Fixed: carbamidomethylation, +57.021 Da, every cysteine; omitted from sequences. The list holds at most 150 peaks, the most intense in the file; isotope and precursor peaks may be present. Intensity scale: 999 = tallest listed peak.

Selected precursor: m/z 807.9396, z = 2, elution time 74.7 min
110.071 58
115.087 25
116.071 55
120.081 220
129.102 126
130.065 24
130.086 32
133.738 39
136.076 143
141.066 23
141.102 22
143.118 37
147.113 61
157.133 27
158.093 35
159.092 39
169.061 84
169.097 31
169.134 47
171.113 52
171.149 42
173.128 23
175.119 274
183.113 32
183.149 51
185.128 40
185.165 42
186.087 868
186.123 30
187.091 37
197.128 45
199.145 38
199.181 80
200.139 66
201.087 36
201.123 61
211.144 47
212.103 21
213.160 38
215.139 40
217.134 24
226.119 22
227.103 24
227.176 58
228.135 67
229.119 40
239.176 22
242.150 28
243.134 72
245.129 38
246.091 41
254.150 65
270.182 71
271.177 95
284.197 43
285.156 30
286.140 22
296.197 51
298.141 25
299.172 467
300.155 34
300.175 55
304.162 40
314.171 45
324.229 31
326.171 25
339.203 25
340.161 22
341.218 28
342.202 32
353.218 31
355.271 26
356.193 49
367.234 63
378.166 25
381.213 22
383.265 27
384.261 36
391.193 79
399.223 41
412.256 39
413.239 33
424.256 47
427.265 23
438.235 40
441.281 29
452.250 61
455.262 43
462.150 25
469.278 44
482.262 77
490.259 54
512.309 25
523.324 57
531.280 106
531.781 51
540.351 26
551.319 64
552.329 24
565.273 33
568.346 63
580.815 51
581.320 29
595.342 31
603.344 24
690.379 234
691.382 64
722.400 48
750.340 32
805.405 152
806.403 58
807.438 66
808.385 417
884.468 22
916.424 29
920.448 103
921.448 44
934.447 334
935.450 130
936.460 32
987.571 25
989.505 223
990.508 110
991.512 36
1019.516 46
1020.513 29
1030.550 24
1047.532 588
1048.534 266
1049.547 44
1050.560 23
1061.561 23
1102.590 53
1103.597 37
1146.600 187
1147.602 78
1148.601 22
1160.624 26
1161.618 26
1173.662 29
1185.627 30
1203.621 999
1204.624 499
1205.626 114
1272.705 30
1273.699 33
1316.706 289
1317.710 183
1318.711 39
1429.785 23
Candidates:
  ANIIGVIEDSLVTDR: firm, 99%
Modifications: none
Molecular formula: C69H119N19O25
Backbone bonds with an ion: 12 of 14
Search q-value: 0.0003
Measured neutral mass: 1613.865 Da
Peaks accounted for: y(1) = 175.119; y(3) = 391.193; y(4) = 490.259; y(5) = 603.344; y(6) = 690.379; y(7) = 805.405; y(8) = 934.447; y(9) = 1047.532; y(10) = 1146.600; y(11) = 1203.621; y(12) = 1316.706; y(13) = 1429.785; b(2) = 186.087; b(3) = 299.172; b(4) = 412.256; b(5) = 469.278; b(6) = 568.346; b(2)-NH3 = 169.061; b(5)-NH3 = 452.250; b(6)-NH3 = 551.319; a(2) = 158.093; a(3) = 271.177; a(4) = 384.261; a(5) = 441.281; a(6) = 540.351; internal-IG-CO = 143.118; internal-IG = 171.113; internal-SL-CO = 173.128; internal-SL-H2O = 183.113; internal-VI-CO = 185.165; internal-II-CO = 199.181; internal-NI-CO = 200.139; internal-SL = 201.123; internal-VI = 213.160; internal-IE-CO = 215.139; internal-II = 227.176; internal-NI = 228.135; internal-IE = 243.134; internal-IGV = 270.182; internal-IIG = 284.197; internal-NII = 341.218; internal-VIE = 342.202; internal-IIGV = 383.265; internal-GVIE = 399.223; b(2) M+1 = 187.091; b(3) M+1 = 300.175; y(6) M+1 = 691.382; y(7) M+1 = 806.403; y(8) M+1 = 935.450; y(8) M+2 = 936.460; y(9) M+1 = 1048.534; y(10) M+1 = 1147.602; y(10) M+2 = 1148.601; y(11) M+1 = 1204.624; y(11) M+2 = 1205.626; y(12) M+1 = 1317.710; y(12) M+2 = 1318.711

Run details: Proteins were subjected to digestion with trypsin. Mass spectrometer: Orbitrap Exploris 480. Fragmentation method: HCD.